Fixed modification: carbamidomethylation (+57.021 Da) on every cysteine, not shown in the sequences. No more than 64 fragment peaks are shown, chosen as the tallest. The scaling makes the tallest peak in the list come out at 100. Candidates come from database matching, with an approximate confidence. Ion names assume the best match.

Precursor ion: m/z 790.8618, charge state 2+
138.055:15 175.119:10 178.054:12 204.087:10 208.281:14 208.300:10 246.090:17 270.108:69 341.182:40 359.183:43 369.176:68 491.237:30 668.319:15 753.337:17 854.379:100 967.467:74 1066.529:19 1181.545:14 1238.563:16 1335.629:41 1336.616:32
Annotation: 175.119 y1+ +R; 491.237 y3+ +NW[Oxidation]; 753.337 y5+ +FD; 854.379 y6+ +T; 967.467 y7+ +I; 1066.529 y8+ +V; 1181.545 y9+ +D; 1238.563 y10+ +G; 1335.629 y11+ +P; 668.319 y11++; 246.090 b2+ +MN; 359.183 y2-H2O+; 270.108 int PGD; 369.176 int PGDV
Candidate sequences:
1. MNPGDVITFDNW[Oxidation]R (75%)
2. something unlisted (25%)
Precursor neutral mass: 1579.709 Da

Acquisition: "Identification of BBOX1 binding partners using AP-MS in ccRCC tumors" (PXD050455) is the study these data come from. The sample was taken from Homo sapiens. Experimental condition: material: cell-derived xenograft tumor; extract: HA-agarose immunoprecipitate, tryptic digest. Digested with trypsin. Tandem mass spectra were obtained on Q Exactive HF by means of HCD fragmentation.